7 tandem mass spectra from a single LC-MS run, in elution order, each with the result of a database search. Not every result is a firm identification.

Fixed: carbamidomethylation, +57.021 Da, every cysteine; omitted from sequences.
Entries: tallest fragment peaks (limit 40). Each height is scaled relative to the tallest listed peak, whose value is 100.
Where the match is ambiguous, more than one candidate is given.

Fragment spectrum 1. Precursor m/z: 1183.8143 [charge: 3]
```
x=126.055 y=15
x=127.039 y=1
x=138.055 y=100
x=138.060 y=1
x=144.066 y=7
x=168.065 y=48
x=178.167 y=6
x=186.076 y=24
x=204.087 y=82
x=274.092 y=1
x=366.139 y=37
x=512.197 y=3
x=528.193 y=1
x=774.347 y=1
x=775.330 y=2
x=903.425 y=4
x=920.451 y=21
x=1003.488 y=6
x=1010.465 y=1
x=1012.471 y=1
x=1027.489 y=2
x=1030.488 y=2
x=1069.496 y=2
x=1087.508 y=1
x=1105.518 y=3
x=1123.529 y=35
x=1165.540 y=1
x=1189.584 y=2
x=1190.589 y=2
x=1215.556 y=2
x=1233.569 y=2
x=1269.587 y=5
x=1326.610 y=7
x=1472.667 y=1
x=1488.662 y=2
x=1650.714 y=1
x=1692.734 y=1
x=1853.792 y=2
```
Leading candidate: none found

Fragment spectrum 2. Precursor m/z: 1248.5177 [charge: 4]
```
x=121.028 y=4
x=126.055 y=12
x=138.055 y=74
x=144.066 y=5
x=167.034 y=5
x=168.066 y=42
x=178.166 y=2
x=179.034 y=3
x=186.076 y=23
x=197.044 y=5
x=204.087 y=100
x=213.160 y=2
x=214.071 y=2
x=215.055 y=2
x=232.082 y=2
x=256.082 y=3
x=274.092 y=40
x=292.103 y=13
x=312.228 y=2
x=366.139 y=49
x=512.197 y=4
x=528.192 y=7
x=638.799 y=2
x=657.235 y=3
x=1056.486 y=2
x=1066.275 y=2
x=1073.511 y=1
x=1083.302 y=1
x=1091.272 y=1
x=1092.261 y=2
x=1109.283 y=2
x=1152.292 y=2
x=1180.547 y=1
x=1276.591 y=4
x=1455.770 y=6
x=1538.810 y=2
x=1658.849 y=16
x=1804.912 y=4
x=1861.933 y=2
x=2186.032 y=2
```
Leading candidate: VLVAPPSEEAN[Glycan:HexNAc6Hex8Fuc1NeuAc3]TTK at M+1
Estimated confidence: probable, 90%
Close rivals: none close
Modifications: an N-glycan of composition HexNAc6Hex8Fuc1NeuAc3 on N11
Formula: C198H325N25O121
Matched intensity: 87%
Cleavages seen: 3 of 13
Order not shown by the fragments: V1-L2, P5-K14
Annotated peaks:
138.06 ox HexNAc fragment
144.07 ox HexNAc fragment
168.07 ox HexNAc-2H2O
186.08 ox HexNAc-H2O
204.09 ox HexNAc
213.16 b2
274.09 ox NeuAc-H2O
292.10 ox NeuAc
312.23 b3
366.14 ox HexHexNAc
512.20 ox HexHexNAcFuc
528.19 ox Hex2HexNAc
657.24 ox HexHexNAcNeuAc
1056.49 y10-NH3
1073.51 y10
1455.77 Y0
1658.85 Y1
1804.91 Y1+Fuc
1861.93 Y2
2186.03 Y4

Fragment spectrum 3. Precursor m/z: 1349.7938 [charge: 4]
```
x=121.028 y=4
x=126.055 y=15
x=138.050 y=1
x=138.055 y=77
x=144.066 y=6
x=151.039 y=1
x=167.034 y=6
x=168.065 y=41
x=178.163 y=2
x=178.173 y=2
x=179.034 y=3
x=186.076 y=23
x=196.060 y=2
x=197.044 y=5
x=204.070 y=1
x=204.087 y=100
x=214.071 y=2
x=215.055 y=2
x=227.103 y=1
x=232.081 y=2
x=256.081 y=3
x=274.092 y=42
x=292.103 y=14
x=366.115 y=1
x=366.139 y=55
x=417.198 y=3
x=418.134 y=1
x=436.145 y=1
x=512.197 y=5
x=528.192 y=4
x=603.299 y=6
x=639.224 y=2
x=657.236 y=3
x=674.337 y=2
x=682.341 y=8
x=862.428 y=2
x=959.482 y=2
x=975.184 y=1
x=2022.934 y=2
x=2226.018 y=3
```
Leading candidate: no reliable match

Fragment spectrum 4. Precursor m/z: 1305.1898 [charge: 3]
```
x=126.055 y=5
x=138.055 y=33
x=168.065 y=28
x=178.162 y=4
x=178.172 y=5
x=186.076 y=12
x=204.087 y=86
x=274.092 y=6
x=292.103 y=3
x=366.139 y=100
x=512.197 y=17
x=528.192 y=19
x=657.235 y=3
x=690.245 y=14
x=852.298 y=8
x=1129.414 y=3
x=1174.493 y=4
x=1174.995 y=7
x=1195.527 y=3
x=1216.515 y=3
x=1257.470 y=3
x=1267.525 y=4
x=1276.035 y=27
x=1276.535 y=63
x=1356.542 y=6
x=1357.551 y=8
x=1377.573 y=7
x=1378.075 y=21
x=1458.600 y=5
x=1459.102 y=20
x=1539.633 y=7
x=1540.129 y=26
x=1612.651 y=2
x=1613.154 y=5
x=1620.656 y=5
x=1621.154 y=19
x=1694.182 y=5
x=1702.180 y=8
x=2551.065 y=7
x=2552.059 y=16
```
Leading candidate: unknown

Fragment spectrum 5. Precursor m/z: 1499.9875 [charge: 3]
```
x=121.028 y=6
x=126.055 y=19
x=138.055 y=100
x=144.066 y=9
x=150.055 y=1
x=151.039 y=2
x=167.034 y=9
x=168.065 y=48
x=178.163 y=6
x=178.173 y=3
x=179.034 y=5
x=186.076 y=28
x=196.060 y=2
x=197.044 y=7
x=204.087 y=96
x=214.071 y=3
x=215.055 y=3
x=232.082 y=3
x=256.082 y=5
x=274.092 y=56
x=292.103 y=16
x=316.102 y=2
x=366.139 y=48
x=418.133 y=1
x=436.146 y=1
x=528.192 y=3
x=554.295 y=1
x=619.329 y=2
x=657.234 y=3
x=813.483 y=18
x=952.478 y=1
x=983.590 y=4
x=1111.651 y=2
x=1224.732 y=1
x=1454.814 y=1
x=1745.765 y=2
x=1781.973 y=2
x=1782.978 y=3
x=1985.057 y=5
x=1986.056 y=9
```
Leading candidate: NNVTEIQGIPGAASGLIK, glycosylated (about 2716 Da of glycan, composition uncertain)
Estimated confidence: probable, 90%
Close rivals: none close
Annotated peaks:
138.06 ox HexNAc fragment
144.07 ox HexNAc fragment
168.07 ox HexNAc-2H2O
186.08 ox HexNAc-H2O
204.09 ox HexNAc
274.09 ox NeuAc-H2O
292.10 ox NeuAc
366.14 ox HexHexNAc
528.19 ox Hex2HexNAc
657.23 ox HexHexNAcNeuAc
813.48 y9
952.48 b9-NH3
983.59 y11
1111.65 y12
1224.73 y13
1454.81 y15
1781.97 Y0
1782.98 Y0 13C
1985.06 Y1
1986.06 Y1 13C

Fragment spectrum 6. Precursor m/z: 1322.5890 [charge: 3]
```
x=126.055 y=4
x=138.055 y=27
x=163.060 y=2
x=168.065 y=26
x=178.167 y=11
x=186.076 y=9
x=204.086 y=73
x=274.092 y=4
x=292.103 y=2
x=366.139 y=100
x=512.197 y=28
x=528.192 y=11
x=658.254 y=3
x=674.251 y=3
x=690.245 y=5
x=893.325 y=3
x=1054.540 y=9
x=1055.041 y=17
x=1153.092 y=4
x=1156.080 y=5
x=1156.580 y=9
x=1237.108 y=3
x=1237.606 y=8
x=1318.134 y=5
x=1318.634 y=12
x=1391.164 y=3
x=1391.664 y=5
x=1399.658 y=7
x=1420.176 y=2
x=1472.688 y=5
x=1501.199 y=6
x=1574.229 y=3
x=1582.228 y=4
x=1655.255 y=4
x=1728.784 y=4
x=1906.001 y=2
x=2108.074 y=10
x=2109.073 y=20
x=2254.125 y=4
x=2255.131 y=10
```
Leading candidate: no confident match

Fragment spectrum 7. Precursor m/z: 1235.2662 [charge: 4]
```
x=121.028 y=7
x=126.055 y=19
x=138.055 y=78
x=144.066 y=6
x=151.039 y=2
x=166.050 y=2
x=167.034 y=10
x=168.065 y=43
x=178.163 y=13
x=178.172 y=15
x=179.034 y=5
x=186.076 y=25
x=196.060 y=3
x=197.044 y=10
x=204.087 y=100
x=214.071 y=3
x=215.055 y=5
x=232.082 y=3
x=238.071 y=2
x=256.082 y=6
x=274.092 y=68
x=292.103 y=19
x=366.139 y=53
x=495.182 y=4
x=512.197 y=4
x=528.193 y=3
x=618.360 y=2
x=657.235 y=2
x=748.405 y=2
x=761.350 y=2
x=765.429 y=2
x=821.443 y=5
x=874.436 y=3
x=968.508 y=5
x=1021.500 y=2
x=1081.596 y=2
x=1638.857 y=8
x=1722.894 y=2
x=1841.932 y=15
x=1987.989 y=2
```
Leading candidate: MTQESALIFPFLN[Glycan:HexNAc5Hex6Fuc1NeuAc4]K at M+1
Estimated confidence: probable, 90%
Close rivals: none close
Modifications: an N-glycan of composition HexNAc5Hex6Fuc1NeuAc4 on N13
Formula: C202H322N26O112S
Matched intensity: 78%
Cleavages seen: 3 of 13
Order not shown by the fragments: M1-L7, P10-K14
Annotated peaks:
138.06 ox HexNAc fragment
144.07 ox HexNAc fragment
168.07 ox HexNAc-2H2O
186.08 ox HexNAc-H2O
204.09 ox HexNAc
274.09 ox NeuAc-H2O
292.10 ox NeuAc
366.14 ox HexHexNAc
512.20 ox HexHexNAcFuc
528.19 ox Hex2HexNAc
618.36 y5
657.24 ox HexHexNAcNeuAc
748.41 y6-NH3
761.35 b7
765.43 y6
874.44 b8
1021.50 b9
1638.86 Y0
1841.93 Y1
1987.99 Y1+Fuc

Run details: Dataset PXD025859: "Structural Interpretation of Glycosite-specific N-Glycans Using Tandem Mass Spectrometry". Experimental condition: organism: Mus musculus; material: brain; treatment: untreated; extract: C18 desalting, MAX then HILIC glycopeptide enrichment. Protease used: trypsin. Spectra were recorded on Orbitrap Fusion Lumos using HCD fragmentation.